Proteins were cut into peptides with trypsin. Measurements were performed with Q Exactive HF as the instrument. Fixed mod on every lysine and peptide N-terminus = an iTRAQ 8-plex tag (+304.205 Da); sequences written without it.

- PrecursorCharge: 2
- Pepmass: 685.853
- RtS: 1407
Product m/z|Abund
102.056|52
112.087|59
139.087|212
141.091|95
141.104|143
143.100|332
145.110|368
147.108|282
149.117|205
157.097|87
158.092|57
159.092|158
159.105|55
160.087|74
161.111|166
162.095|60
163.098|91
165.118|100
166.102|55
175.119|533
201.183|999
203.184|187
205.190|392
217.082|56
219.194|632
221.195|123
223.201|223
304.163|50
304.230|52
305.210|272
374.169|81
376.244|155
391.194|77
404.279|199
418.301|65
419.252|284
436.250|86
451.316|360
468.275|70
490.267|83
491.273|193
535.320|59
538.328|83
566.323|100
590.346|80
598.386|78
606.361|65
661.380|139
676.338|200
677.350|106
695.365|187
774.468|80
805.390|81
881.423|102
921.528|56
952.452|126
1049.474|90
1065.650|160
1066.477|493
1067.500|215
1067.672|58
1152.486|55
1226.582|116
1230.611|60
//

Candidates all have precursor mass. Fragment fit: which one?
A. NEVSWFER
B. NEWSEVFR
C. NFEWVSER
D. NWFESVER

NFEWVSER, listed as C.

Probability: 99%
Peak assignments: immonium E 102.056 | immonium R-NH3 112.087 | y1-NH3 158.092 | immonium W 159.092 | y1 175.119 | y2 304.163 | whole tag 305.210 | y3-NH3 374.169 | y3 391.194 | b1 419.252 | y4 490.267 | a2 538.328 | b2 566.323 | y5 676.338 | prec-NH3++ 677.350 | b3 695.365 | y6 805.390 | y7 952.452